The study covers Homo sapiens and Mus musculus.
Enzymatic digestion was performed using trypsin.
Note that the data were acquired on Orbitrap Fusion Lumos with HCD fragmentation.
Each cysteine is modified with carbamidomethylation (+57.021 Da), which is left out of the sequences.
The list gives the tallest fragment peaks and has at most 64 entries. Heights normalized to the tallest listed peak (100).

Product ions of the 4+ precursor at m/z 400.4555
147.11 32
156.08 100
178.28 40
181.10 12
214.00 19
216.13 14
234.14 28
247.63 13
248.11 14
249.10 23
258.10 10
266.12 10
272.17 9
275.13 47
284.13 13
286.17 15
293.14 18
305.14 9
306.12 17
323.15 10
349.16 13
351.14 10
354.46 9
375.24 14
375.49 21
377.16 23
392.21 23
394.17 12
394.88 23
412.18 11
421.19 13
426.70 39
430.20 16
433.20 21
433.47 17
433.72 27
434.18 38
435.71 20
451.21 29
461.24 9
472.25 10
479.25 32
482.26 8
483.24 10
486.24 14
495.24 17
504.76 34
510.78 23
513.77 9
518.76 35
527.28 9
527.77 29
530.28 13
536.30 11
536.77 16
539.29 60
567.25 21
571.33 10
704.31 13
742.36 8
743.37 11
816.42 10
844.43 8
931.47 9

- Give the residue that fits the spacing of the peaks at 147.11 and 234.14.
  A gap of 87.03 fits serine (S), residue mass 87.03.

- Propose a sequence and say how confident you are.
  QHGAGAGGTRNISGTSK
Confidence: 99%

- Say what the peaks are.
  147.11: y(1)
234.14: y(2)
392.21: y(4)
479.25: y(5)
482.26: y(9)^2+
510.78: y(10)^2+
539.29: y(11)^2+
266.12: b(2)
323.15: b(3)
451.21: b(5)
216.13: y(2)-18
461.24: y(5)-18
530.28: y(11)-18^2+
248.11: b(2)-18
249.10: b(2)-17
305.14: b(3)-18
306.12: b(3)-17
377.16: b(4)-17
433.20: b(5)-18
434.18: b(5)-17
495.24: b(11)-18^2+